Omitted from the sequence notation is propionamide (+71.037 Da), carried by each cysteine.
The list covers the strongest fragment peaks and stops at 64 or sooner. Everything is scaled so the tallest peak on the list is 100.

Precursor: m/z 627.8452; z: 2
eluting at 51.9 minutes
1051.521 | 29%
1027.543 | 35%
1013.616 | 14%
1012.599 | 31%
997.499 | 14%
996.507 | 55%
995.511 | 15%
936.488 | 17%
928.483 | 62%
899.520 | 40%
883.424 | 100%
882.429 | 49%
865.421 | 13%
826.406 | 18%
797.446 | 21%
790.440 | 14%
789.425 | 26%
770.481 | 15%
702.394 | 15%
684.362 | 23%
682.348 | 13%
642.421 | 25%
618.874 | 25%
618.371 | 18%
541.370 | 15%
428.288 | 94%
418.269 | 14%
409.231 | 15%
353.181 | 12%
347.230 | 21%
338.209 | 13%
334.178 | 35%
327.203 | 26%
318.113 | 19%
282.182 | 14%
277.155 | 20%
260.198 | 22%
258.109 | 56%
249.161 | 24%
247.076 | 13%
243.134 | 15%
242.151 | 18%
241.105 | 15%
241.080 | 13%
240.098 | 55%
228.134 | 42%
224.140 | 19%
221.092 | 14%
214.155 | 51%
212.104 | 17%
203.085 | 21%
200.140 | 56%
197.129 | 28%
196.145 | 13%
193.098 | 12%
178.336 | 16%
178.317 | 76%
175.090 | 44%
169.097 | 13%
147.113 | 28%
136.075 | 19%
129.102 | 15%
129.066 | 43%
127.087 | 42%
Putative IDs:
* NLVMLFQPHR (confident)
PTMs: none
Theoretical neutral mass: 1253.6703 Da
Mass error: +4.4 ppm
Explained intensity: 16%
Bonds covered: 5 of 9
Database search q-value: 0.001
Precursor neutral mass: 1253.676 Da
Residues the ladder does not order: N1-L2, F6-Q7, P8-R10
Ions assigned:
* 928.483 = y7
* 200.140 = a2
* 228.134 = b2
* 1027.543 = y8
* 327.203 = b3
* 684.362 = y5
* 797.446 = y6
* 409.231 = y3
Apparently also in the isolation window: QLLEQTLPAIK, 2+, precursor 627.38. Ions: y1 147.113, b2 242.151, y2 260.198, y4 428.288, y5 541.370, y6 642.421, y7 770.481, y8 899.520, y9 1012.599

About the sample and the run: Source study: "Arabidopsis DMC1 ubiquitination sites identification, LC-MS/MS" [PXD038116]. Sample conditions: organism: Arabidopsis thaliana; material: recombinant DMC1 protein purified from Escherichia coli; treatment: in vitro ubiquitination assay. The protein sample was treated with trypsin for digestion. Measurements were performed with Orbitrap Fusion Lumos as the instrument.